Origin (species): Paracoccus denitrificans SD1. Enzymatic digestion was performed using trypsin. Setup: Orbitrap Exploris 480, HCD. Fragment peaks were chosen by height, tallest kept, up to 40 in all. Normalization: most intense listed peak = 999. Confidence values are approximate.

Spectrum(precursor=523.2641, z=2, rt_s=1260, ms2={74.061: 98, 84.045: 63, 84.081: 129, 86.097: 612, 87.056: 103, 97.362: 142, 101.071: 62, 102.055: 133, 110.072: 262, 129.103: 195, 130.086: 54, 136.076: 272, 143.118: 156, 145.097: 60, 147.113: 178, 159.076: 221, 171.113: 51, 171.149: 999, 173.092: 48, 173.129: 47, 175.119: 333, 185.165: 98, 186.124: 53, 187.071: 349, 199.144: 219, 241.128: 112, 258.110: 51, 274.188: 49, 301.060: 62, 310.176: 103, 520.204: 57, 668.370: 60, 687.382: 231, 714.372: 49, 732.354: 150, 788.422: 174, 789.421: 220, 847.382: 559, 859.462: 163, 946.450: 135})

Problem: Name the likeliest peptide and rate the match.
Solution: GEATGNLEVR, 90%

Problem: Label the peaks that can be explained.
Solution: 74.061 immonium T, 84.045 immonium E-H2O, 86.097 immonium L/I, 87.056 immonium N, 102.055 immonium E, 159.076 a2, 175.119 y1, 187.071 b2, 258.110 b3, 274.188 y2, 687.382 y6, 788.422 y7, 859.462 y8